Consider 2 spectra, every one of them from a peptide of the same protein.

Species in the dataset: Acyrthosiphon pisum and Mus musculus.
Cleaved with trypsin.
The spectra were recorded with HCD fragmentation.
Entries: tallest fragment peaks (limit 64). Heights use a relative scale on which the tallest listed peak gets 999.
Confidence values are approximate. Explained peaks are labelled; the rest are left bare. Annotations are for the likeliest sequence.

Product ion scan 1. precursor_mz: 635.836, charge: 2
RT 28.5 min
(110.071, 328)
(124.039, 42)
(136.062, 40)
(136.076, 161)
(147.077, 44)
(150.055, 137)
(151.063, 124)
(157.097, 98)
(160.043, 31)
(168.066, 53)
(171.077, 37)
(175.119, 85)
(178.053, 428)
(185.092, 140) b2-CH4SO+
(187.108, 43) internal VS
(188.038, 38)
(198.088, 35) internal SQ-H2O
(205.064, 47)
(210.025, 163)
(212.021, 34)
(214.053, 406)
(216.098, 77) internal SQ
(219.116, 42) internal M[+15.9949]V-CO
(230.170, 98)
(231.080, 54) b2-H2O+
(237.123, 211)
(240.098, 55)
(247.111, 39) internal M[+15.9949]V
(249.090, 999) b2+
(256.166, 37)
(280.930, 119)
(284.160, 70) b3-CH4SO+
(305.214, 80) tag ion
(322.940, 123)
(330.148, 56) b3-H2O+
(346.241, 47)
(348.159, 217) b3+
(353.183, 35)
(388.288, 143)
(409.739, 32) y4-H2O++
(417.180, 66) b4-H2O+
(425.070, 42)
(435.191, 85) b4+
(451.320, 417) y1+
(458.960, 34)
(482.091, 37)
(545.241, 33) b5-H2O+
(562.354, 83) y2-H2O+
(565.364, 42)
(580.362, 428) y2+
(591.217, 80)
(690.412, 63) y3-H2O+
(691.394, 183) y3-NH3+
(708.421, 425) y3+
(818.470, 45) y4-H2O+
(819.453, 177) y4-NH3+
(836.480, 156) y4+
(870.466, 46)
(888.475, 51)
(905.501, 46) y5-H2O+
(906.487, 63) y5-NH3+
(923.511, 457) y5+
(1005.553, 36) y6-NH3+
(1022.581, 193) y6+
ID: TM[+15.9949]VSQQEK[+304.2071] [99%]

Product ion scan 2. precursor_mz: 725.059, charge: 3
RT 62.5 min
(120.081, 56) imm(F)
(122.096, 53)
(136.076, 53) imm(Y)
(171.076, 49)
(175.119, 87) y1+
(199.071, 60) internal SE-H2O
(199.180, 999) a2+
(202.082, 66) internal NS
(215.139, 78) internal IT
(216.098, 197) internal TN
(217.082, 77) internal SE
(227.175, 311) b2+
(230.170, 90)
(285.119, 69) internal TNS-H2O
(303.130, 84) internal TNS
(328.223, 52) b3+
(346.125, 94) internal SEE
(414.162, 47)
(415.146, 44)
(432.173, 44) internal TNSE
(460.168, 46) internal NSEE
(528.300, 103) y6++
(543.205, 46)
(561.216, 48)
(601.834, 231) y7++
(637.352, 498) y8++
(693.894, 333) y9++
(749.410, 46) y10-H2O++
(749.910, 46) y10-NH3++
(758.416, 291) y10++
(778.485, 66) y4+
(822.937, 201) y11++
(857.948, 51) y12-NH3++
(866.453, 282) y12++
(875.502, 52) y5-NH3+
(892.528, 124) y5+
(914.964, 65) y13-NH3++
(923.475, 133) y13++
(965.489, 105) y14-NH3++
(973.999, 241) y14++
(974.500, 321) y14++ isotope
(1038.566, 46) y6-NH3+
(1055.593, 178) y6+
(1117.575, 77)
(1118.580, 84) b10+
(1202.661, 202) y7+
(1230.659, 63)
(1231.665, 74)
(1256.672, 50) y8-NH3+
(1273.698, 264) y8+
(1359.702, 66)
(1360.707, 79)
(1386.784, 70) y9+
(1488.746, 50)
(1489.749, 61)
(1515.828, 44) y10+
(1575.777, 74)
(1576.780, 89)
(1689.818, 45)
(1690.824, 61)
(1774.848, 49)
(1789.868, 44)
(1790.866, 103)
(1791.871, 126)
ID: LITNSEEIAFYNGNK[+304.2071]R [99%]

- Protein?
  ATP-binding cassette sub-family D member 3 (Abcd3, P55096, Mus musculus).

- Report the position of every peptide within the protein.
  LITNSEEIAFYNGNKR (272-287), TMVSQQEK (409-416).

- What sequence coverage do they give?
  24 of 659 amino acid residues (4%).